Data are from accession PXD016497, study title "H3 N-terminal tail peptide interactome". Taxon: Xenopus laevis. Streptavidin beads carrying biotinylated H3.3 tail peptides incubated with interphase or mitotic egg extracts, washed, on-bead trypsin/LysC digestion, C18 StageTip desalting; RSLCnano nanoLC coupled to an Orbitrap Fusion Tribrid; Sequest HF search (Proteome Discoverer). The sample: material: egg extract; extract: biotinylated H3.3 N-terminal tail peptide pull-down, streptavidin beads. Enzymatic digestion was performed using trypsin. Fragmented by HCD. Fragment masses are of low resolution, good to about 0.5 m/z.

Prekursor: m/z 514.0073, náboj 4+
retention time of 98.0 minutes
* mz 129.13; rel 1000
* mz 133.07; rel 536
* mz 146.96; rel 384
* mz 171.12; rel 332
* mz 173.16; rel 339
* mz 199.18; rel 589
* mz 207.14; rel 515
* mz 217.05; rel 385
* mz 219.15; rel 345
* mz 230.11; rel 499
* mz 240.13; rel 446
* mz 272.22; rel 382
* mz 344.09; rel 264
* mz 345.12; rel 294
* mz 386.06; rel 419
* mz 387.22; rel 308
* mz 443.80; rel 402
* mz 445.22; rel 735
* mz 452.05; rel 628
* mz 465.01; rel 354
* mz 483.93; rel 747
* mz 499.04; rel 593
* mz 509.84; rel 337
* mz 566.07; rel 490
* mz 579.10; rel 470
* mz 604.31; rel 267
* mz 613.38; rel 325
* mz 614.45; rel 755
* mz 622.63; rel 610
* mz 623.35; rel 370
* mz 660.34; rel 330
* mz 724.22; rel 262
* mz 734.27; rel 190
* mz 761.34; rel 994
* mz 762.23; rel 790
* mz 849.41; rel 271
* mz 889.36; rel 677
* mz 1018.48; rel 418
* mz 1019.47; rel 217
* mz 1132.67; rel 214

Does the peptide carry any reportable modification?
None to report.

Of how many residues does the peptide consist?
17 amino acid residues.

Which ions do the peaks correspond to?
761.34 is y6, 614.45 is y5, 445.22 is y7(2+), 889.36 is y7, 622.63 is y10(2+), 207.14 is a2, 566.07 is y9(2+), 579.10 is b5, 386.06 is y3, 1018.48 is y8, 272.22 is y2, 1019.47 is y8 13C

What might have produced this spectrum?
SFNDDVMLIEKFVENPR (99%)

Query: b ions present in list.
b5.

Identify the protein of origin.
Methylcrotonoyl-CoA carboxylase subunit alpha, mitochondrial (mccc1.S, Q6GMB7), residues 232 to 248; the same sequence is also encoded elsewhere (other genes: 1).

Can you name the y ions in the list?
y2, y3, y5, y6, y7, y8, y9 and y10.